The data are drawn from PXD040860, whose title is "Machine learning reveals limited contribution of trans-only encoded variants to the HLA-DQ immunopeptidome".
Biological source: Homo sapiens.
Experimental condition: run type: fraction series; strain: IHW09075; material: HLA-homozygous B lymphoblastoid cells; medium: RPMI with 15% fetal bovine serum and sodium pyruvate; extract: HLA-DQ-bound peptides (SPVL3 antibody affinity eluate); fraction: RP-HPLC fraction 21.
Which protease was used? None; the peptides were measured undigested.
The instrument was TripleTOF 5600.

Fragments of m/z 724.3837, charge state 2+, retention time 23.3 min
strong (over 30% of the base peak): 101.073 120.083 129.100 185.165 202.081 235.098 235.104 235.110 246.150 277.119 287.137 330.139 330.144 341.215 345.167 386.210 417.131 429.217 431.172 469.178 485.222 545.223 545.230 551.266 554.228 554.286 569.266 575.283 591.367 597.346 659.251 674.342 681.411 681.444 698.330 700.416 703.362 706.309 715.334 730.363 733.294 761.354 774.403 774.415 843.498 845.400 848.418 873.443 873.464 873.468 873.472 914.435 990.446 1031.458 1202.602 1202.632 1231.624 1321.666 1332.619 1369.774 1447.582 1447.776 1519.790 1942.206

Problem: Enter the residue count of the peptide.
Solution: The peptide has 13 residues.

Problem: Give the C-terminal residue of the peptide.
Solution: Residue: asparagine (N).

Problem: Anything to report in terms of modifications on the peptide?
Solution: Nope.

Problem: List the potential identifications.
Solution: LVQFSQAVSNQIN [99%]

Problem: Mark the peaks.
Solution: 101.073: immonium Q, 120.083: immonium F, 185.165: a2+, 246.150: y2+, 341.215: b3+, 575.283: y5+, 674.342: y6+, 703.362: b6+, 774.415: b7+, 873.443: y8+, 873.472: b8+, 1202.602: b11+

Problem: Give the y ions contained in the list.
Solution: y2, y5, y6 and y8.